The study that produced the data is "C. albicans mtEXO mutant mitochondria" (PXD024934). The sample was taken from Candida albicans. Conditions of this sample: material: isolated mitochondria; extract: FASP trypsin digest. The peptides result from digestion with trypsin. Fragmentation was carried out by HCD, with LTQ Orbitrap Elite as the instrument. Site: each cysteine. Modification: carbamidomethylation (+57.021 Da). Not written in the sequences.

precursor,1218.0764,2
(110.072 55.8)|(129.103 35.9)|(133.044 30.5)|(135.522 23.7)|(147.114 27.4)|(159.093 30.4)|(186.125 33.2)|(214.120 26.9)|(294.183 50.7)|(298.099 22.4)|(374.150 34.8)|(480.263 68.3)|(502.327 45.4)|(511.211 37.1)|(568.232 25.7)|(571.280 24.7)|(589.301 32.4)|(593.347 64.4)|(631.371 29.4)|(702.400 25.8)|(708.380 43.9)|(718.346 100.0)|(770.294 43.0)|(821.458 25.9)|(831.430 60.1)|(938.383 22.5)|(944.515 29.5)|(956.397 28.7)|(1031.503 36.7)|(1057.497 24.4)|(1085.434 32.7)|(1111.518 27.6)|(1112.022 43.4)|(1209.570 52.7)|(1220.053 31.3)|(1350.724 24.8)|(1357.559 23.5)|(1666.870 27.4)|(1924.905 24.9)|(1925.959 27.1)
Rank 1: NVCHGSDSVESANKEIDLWFK
P(correct): 99%
Lower-ranked matches: none
Precursor error: +6.5 ppm; Backbone bonds with an ion: 14 of 20; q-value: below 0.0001; Protein: Nucleoside diphosphate kinase (NDK1, Q9UR66); Species: Candida albicans; Precursor neutral mass: 2434.138 Da
Fragment annotation: [(147.114, "y1"), (294.183, "y2"), (480.263, "y3"), (593.347, "y4"), (708.380, "y5"), (821.458, "y6"), (1350.724, "y11"), (1031.503, "y18 2+"), (1111.518, "y19 2+"), (214.120, "b2"), (374.150, "b3"), (511.211, "b4"), (568.232, "b5"), (770.294, "b7"), (956.397, "b9"), (1085.434, "b10"), (1357.559, "b13"), (129.103, "y1-H2O"), (938.383, "b9-H2O"), (186.125, "a2"), (1209.570, "p-NH3 2+"), (298.099, "CH internal"), (110.072, "Imm-H"), (133.044, "Imm-C(cam)"), (159.093, "Imm-W"), (1112.022, "y19 2+ 13C")]